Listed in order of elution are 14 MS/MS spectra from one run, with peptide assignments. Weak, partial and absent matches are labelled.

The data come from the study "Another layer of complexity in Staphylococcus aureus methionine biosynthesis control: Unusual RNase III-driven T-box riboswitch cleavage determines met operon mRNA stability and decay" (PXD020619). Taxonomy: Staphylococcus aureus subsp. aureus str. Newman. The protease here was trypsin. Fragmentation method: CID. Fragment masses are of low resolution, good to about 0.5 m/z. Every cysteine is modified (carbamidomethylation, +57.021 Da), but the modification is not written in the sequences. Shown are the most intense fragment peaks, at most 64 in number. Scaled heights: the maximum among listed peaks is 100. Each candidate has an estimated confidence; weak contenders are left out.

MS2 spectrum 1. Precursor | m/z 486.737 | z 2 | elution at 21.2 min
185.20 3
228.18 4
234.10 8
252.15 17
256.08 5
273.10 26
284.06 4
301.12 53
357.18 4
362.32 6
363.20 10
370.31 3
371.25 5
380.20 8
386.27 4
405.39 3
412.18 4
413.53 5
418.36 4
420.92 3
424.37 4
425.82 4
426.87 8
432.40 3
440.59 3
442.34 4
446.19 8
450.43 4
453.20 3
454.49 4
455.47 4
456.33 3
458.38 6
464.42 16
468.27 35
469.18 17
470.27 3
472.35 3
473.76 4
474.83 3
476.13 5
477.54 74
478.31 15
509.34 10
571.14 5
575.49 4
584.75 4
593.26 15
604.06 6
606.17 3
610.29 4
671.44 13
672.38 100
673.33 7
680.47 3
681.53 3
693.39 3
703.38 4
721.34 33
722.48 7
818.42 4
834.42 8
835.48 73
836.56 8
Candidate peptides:
1. HYYEQPK[Label:13C(6)15N(2)] [99%]
PTMs: a heavy SILAC label on K7
Formula: C39[13C]6H61N9[15N]2O13
Explained intensity: 64%
Bonds covered: 5 of 6
Protein match: Coproporphyrin III ferrochelatase (cpfC, P64124)
Marked peaks:
ion	m/z
y2	252.15
a2	273.10
b2	301.12
y3-NH3	363.20
y3	380.20
b3-H2O	446.19
b3	464.42
p-H2O 2+	477.54
y4	509.34
b4	593.26
y5	672.38
y5 isotope	673.33
b5-H2O	703.38
b5	721.34
b5 isotope	722.48
y6	835.48
y6 isotope	836.56

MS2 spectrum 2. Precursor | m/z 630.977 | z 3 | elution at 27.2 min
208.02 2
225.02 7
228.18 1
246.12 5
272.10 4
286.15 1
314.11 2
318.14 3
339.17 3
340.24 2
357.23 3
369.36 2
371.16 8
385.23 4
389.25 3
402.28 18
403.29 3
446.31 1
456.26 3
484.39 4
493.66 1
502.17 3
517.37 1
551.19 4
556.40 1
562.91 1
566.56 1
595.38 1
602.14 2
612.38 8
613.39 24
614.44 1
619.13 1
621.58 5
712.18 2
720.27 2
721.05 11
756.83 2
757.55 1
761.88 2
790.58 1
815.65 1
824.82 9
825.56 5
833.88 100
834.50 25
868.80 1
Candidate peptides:
1. SHPEPIEDNDK[Label:13C(6)15N(2)]HDTIK[Label:13C(6)15N(2)] [99%]
PTMs: a heavy SILAC label on K11 and a heavy SILAC label on K16
Formula: C67[13C]12H123N19[15N]4O30
Explained intensity: 43%
Bonds covered: 4 of 15
Protein match: Elastin-binding protein EbpS (ebpS, A6QH29)
Marked peaks:
ion	m/z
b2	225.02
y4	484.39
y5	621.58
y12 2+	721.05
y14 2+	833.88

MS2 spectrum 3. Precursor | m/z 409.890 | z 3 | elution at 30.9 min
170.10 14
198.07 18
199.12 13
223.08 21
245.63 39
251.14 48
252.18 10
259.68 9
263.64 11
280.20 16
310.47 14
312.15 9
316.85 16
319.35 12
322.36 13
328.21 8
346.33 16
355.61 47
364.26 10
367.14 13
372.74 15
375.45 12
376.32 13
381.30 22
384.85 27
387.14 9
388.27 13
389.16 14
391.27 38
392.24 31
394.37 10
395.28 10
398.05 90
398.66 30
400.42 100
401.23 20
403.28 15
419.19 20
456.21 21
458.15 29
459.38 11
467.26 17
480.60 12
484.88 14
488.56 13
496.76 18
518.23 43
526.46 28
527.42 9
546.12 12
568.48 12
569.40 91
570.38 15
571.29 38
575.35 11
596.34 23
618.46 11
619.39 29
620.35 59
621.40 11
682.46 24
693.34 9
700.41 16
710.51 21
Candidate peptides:
1. AHLPVNENTPK[Label:13C(6)15N(2)] [95%]
PTMs: a heavy SILAC label on K11
Formula: C47[13C]6H86N14[15N]2O17
Explained intensity: 14%
Bonds covered: 4 of 10
Protein match: Threonine synthase (thrC, A0A0H3KG89)
Marked peaks:
ion	m/z
b5 2+	259.68
b6 2+	316.85
y6 2+	355.61
b7 2+	381.30
b4	419.19
y4	467.26
b5	518.23
y5	596.34

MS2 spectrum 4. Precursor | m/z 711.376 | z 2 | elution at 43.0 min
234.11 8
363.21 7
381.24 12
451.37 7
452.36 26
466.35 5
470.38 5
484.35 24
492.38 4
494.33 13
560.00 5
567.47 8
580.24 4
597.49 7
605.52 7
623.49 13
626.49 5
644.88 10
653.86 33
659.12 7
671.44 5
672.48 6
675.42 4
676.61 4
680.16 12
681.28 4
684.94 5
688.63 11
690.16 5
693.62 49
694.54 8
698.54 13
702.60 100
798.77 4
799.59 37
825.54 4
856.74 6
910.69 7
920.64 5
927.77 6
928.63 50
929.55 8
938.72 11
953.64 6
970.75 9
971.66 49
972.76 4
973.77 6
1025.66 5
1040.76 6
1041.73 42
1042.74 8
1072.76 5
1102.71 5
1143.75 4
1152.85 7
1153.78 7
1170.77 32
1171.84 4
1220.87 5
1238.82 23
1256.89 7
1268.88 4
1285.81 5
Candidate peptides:
1. DK[Label:13C(6)15N(2)]EIETTLSQNK[Label:13C(6)15N(2)] [99%]
PTMs: a heavy SILAC label on K2 and a heavy SILAC label on K12
Formula: C46[13C]12H100N12[15N]4O24
Explained intensity: 53%
Bonds covered: 9 of 11
Protein match: Valine--tRNA ligase (valS, A6QHJ8)
Marked peaks:
ion	m/z
b3-H2O	363.21
b3	381.24
y4	484.35
b4	494.33
y5	597.49
b5-H2O	605.52
b5	623.49
y11 2+	653.86
y6	698.54
p-H2O 2+	702.60
y7	799.59
b7	825.54
b8-H2O	920.64
y8	928.63
y8 isotope	929.55
b8	938.72
b9	1025.66
y9	1041.73
y9 isotope	1042.74
y10	1170.77
y10 isotope	1171.84

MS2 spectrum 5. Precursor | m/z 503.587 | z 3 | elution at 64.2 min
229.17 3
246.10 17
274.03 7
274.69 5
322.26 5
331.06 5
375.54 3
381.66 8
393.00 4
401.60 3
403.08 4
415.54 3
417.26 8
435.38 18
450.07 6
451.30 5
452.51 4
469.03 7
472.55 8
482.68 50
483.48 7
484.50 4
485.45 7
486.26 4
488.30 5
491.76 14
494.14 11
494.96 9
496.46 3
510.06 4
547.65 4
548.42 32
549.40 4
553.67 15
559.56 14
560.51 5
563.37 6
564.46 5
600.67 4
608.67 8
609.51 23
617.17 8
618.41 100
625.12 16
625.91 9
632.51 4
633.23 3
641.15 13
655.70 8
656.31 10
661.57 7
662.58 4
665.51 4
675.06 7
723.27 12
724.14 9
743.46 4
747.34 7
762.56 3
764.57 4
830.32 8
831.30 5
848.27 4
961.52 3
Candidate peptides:
1. CIEDNDTIIIHR[Label:13C(6)15N(4)] [99%]
PTMs: a heavy SILAC label on R12
Formula: C56[13C]6H103N15[15N]4O22S
Explained intensity: 45%
Bonds covered: 9 of 11
Protein match: RecJ-like phosphoesterase (NWMN_1598, A0A0H3K906)
Marked peaks:
ion	m/z
a2	246.10
b2	274.03
y2	322.26
b3	403.08
y3-H2O	417.26
y3	435.38
y8 2+	496.46
y4	548.42
y4 isotope	549.40
y9 2+	553.67
y10-H2O 2+	609.51
y10 2+	618.41
y5	661.57
y5 isotope	662.58
y11 2+	675.06
b6	747.34
y6	762.56
b7-H2O	830.32
b7	848.27
b8	961.52

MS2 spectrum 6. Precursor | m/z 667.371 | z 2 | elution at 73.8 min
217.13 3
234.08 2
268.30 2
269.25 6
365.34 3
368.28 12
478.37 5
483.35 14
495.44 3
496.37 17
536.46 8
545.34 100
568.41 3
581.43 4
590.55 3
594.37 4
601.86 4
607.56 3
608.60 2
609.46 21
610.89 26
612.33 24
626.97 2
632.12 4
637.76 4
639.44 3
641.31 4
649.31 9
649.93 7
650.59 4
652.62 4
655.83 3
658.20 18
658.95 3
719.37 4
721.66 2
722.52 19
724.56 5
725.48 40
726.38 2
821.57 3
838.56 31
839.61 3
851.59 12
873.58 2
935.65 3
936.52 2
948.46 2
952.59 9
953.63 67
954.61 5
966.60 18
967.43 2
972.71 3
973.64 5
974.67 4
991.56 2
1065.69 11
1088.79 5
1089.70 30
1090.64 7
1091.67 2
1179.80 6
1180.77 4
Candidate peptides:
1. LMK[Label:13C(6)15N(2)]DIIEDVNK[Label:13C(6)15N(2)] [99%]
PTMs: a heavy SILAC label on K3 and a heavy SILAC label on K11
Formula: C45[13C]12H100N10[15N]4O19S
Explained intensity: 78%
Bonds covered: 10 of 10
Protein match: Uncharacterized protein (NWMN_0948, A0A0H3KFN5)
Marked peaks:
ion	m/z
a2	217.13
y2	269.25
y3	368.28
b4-H2O	478.37
y4	483.35
b4	496.37
y9-H2O 2+	536.46
y9 2+	545.34
y5-H2O	594.37
b5	609.46
y10 2+	610.89
y5	612.33
b6	722.52
y6	725.48
y6 isotope	726.38
y7-NH3	821.57
y7	838.56
y7 isotope	839.61
b7	851.59
y8-H2O	935.65
y8	953.63
y8 isotope	954.61
b8	966.60
b8 isotope	967.43
b9	1065.69
y9	1089.70
y9 isotope	1090.64
b10	1179.80
b10 isotope	1180.77

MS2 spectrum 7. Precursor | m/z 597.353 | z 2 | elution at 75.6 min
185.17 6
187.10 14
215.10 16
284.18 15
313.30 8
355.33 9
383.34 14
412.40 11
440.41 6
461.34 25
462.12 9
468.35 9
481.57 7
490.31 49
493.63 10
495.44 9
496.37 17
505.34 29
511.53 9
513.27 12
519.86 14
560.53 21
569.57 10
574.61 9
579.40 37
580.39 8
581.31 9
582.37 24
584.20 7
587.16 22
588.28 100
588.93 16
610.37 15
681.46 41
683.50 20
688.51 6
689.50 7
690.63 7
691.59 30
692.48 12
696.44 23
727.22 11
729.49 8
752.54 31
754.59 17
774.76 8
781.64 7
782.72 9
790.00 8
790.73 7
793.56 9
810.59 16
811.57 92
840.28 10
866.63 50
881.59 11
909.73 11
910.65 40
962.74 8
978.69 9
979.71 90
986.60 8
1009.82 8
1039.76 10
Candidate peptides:
1. TILNAANEVIK[Label:13C(6)15N(2)] [99%]
PTMs: a heavy SILAC label on K11
Formula: C46[13C]6H92N12[15N]2O17
Explained intensity: 39%
Bonds covered: 7 of 10
Protein match: ATP-dependent DNA helicase PcrA (pcrA, P64318)
Marked peaks:
ion	m/z
a2	187.10
b2	215.10
y9-H2O 2+	481.57
y9 2+	490.31
b5-H2O	495.44
y4	496.37
b5	513.27
b6	584.20
p-H2O 2+	588.28
y5	610.37
y6	681.46
y7	752.54
y8	866.63
y9	979.71
b10	1039.76

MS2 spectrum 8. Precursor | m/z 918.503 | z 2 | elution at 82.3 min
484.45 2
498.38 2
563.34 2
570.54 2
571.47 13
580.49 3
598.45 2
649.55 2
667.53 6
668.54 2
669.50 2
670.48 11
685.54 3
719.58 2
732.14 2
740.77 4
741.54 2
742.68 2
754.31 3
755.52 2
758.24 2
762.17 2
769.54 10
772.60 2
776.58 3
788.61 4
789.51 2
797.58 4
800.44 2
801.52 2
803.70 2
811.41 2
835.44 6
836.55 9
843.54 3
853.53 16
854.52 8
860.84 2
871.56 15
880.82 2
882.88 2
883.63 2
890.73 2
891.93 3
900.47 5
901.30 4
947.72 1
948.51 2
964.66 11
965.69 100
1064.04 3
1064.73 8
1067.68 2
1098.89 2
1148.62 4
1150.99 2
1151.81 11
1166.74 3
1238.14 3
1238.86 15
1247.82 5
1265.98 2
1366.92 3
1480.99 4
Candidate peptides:
1. ELINQSSVPVVVSGTNGK[Label:13C(6)15N(2)] [99%]
PTMs: a heavy SILAC label on K18
Formula: C72[13C]6H134N20[15N]2O28
Explained intensity: 66%
Bonds covered: 11 of 17
Protein match: Catabolite control protein A (ccpA, P67655)
Marked peaks:
ion	m/z
y5	484.45
y6	571.47
b5-H2O	580.49
b5	598.45
b6-H2O	667.53
y7	670.48
b6	685.54
y8	769.54
y16 2+	797.58
a8	843.54
b8-H2O	853.53
b8	871.56
y10	965.69
y11	1064.73
b10	1067.68
y12	1151.81
b11	1166.74
y13	1238.86
b12-H2O	1247.82
b12	1265.98
y14	1366.92
y15	1480.99

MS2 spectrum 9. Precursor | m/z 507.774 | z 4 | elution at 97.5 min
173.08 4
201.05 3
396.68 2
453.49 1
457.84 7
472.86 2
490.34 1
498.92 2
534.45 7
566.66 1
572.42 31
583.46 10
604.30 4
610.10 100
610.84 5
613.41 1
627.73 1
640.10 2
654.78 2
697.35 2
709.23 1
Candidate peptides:
1. SLINAINDER[Label:13C(6)15N(4)]EHLSQIR[Label:13C(6)15N(4)] [30%]
2. something else [70%]
Marked peaks:
ion	m/z
a2	173.08
b2	201.05
y13 3+	534.45
y14 3+	572.42
y15 3+	610.10

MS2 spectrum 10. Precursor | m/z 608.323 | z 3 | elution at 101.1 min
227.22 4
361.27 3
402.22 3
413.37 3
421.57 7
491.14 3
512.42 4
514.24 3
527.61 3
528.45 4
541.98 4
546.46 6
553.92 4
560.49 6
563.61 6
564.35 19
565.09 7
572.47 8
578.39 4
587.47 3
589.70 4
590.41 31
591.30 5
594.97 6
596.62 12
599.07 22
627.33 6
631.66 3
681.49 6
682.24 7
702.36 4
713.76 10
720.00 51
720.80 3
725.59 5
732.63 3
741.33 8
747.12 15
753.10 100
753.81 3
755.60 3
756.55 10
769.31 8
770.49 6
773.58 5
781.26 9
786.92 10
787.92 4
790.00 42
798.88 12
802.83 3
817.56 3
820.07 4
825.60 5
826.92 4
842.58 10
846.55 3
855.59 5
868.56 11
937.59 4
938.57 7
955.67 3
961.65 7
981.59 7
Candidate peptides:
1. IIEGLNEVLTNDNNVR[Label:13C(6)15N(4)] [99%]
PTMs: a heavy SILAC label on R16
Formula: C70[13C]6H129N19[15N]4O28
Explained intensity: 26%
Bonds covered: 10 of 15
Protein match: Probable endonuclease 4 (nfo, A6QHA0)
Marked peaks:
ion	m/z
b2	227.22
b4	413.37
y4	512.42
b11 2+	599.07
y5	627.33
b13 2+	713.76
y6	741.33
b7	769.31
y14-H2O 2+	790.00
y14 2+	798.88
y7	842.58
y15 2+	855.59
b8	868.56
b9	981.59

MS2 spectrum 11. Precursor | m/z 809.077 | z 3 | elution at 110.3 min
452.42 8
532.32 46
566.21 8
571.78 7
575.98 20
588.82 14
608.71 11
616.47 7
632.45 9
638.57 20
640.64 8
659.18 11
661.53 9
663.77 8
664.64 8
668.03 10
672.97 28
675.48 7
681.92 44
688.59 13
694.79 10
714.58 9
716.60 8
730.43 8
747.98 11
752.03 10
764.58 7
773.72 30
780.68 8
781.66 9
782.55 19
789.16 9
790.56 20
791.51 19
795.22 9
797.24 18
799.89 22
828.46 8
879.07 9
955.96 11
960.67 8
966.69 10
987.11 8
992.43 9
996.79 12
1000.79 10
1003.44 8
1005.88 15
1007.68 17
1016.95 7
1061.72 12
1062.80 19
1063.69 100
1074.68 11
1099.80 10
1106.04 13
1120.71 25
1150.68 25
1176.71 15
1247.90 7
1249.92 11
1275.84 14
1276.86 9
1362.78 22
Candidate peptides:
1. VDSLLYHGYQVSPYYDSLVAK[Label:13C(6)15N(2)] [90%]
PTMs: a heavy SILAC label on K21
Formula: C107[13C]6H165N23[15N]2O34
Explained intensity: 45%
Bonds covered: 8 of 20
Protein match: Acetyl-CoA biotin carboxylase (accC, A0A0H3KD25)
Marked peaks:
ion	m/z
y9 2+	532.32
y10 2+	575.98
b10 2+	588.82
y11-H2O 2+	616.47
b11 2+	638.57
y6	640.64
b12-H2O 2+	672.97
b12 2+	681.92
b13 2+	730.43
b7	828.46
y8	966.69
y18 2+	1062.80
y9	1063.69
y19 2+	1106.04
y10	1150.68
b10	1176.71
b11	1275.84
b11 isotope	1276.86
b12	1362.78

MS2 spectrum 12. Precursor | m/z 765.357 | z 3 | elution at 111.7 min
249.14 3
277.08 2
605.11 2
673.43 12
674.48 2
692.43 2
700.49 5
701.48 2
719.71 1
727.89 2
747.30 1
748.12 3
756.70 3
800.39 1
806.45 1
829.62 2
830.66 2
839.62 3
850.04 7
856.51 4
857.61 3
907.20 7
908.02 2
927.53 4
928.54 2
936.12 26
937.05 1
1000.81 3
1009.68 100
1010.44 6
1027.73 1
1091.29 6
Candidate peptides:
1. LYFGDSVETDEDISK[Label:13C(6)15N(2)]EWSR[Label:13C(6)15N(4)] [90%]
PTMs: a heavy SILAC label on K15 and a heavy SILAC label on R19
Formula: C88[13C]12H146N18[15N]6O37
Explained intensity: 72%
Bonds covered: 4 of 18
Protein match: Oligopeptidase F (NWMN_0870, A0A0H3KBV6)
Marked peaks:
ion	m/z
a2	249.14
b2	277.08
y17 3+	673.43
y18 3+	727.89
y14 2+	850.04
y16 2+	936.12
y17 2+	1009.68
y18 2+	1091.29

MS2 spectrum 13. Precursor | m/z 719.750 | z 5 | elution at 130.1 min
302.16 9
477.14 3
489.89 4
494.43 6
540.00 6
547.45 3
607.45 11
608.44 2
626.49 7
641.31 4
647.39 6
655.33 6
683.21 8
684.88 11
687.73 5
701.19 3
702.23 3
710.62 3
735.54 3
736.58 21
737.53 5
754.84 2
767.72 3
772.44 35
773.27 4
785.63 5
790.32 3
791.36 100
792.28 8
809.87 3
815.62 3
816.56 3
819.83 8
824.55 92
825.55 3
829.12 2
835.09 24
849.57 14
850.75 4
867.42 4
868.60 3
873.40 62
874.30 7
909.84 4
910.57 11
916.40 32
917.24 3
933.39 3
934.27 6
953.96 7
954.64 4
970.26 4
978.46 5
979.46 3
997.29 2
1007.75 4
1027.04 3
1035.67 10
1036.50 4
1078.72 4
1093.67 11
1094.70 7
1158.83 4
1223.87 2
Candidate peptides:
1. R[Label:13C(6)15N(4)]DIVLELEDMGFDIEASHHEVAPGQHEIDFK[Label:13C(6)15N(2)] [99%]
PTMs: a heavy SILAC label on R1 and a heavy SILAC label on K31
Formula: C145[13C]12H238N36[15N]6O52S
Explained intensity: 57%
Bonds covered: 10 of 30
Marked peaks:
ion	m/z
y2	302.16
b8 2+	489.89
b4	494.43
b5	607.45
b5 isotope	608.44
y18 3+	684.88
b6	736.58
b6 isotope	737.53
b13 2+ or y20 3+	772.44
y21 3+	791.36
y22 3+	835.09
b7	849.57
b7 isotope	850.75
y23 3+	873.40
y24-NH3 3+ or y24-H2O 3+	910.57
y24 3+	916.40
y9	1078.72
b9	1093.67
b9 isotope	1094.70

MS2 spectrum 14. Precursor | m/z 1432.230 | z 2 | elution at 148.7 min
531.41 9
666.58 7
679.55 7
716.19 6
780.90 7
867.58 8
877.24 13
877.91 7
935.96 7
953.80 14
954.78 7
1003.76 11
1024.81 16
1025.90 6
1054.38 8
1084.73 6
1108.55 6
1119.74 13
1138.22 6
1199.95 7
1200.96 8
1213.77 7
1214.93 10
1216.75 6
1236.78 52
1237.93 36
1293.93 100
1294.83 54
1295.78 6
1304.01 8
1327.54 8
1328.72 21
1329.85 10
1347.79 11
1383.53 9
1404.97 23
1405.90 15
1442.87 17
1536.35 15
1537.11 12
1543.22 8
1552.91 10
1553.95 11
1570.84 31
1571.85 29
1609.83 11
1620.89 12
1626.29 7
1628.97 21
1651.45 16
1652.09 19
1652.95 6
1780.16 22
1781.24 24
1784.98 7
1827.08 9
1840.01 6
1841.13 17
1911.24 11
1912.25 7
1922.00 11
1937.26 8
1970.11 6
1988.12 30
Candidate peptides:
1. NPDISIAELMEDIEGPDFPTAGLILGK[Label:13C(6)15N(2)] [90%]
PTMs: a heavy SILAC label on K27
Formula: C121[13C]6H203N27[15N]2O43S
Explained intensity: 61%
Bonds covered: 10 of 26
Marked peaks:
ion	m/z
y7	679.55
y8	780.90
y9	877.91
b9	953.80
b9 isotope	954.78
y19-H2O 2+	1003.76
y10	1024.81
y10 isotope	1025.90
b10	1084.73
b11	1213.77
y12	1236.78
y12 isotope	1237.93
y13	1293.93
y13 isotope	1294.83
b12	1328.72
b12 isotope	1329.85
y14-H2O	1404.97
y14-H2O isotope	1405.90
b14-H2O	1552.91
b14-NH3	1553.95
b14	1570.84
b14 isotope	1571.85
b15-H2O	1609.83
y17	1780.16
y17 isotope	1781.24
b17	1840.01
y18	1911.24
y18 isotope	1912.25
b18-NH3	1970.11